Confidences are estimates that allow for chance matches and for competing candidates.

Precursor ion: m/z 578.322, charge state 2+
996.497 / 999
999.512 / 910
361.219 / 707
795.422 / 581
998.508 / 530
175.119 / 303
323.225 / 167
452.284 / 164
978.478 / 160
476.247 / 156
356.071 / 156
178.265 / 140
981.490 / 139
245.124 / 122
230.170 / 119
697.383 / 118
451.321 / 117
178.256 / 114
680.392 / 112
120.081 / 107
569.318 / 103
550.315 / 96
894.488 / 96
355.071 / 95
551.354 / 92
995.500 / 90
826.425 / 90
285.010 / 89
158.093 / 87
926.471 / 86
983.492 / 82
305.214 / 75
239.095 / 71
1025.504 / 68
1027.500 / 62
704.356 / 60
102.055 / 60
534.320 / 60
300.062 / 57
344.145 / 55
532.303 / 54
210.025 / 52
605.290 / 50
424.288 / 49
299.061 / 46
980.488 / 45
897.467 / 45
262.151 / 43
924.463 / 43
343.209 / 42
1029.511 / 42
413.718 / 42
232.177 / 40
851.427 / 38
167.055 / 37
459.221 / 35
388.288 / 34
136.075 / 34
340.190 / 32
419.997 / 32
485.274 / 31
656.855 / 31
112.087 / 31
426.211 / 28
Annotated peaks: immonium E = 102.055, immonium R-NH3 = 112.087, immonium F = 120.081, y1-NH3 = 158.093, y1 = 175.119, y2-NH3 = 245.124, y2 = 262.151, intact tag = 305.214, y3-H2O = 343.209, VED internal = 344.145, y3 = 361.219, a1 = 424.288, b1 = 452.284, y4-NH3 = 459.221, y4 = 476.247, b2 = 551.354, precursor-H2O^2+ = 569.318, y5 = 605.290, b3 = 680.392, y6 = 704.356, b4 = 795.422, b5 = 894.488
Possible sequences:
  [+304.2071]-FVEDVSR [confident]
Elemental formula: C45[13C]7H83N11[15N]2O16 | Calculated mass: 1154.6256 Da | Intensity explained: 37% | Cleavages seen: 6 of 6 | Observed mass: 1154.629 Da | Order not shown by the fragments: none

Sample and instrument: Sample origin: Mus musculus. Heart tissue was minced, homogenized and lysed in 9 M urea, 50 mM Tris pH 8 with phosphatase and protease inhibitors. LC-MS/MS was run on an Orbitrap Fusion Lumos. Conditions of this sample: material: heart. Protease: trypsin. Spectra were recorded on Orbitrap Fusion Lumos using HCD fragmentation.